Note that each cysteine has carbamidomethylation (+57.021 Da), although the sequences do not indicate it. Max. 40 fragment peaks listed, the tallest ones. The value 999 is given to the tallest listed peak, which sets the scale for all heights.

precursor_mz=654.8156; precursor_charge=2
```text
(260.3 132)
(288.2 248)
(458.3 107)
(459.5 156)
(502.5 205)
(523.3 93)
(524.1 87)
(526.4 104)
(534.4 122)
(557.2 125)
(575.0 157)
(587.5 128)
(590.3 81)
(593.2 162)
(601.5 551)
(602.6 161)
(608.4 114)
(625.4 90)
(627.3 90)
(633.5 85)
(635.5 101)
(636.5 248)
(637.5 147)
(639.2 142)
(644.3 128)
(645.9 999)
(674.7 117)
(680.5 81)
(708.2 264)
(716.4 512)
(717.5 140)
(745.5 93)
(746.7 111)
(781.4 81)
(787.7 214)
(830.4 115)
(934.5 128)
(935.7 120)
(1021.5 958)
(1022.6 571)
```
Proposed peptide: TWSFADPSIER
Conf.: 0.99
Elemental formula: C59H85N15O19
Calculated monoisotopic mass: 1307.6146 Da
Error: +1.6 ppm
Intensity explained: 58%
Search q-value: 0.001
Organism: Amphora coffeiformis
Precursor neutral mass: 1307.617 Da
Ions assigned:
260.3	a2
288.2	b2
593.2	b5
601.5	y5
602.6	y5 isotope
645.9	parent-H2O++
708.2	b6
716.4	y6
717.5	y6 isotope
934.5	y8
1021.5	y9
1022.6	y9 isotope

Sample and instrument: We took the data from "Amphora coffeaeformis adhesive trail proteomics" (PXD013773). The sample was obtained from Amphora coffeiformis. Adhesive isolated, solubilized with hydroxylamine, Superdex gel filtration for HMW component, optional anhydrous HF deglycosylation; SDS-PAGE, lanes cut into 4-10 slices, in-gel trypsin digestion; nanoLC-MS/MS on LTQ Orbitrap (180 min) or Impact HD QTOF (60 min). Sample conditions: material: adhesive trail material. Proteins were digested with trypsin. MS2 resolution: low (0.5 m/z tolerance).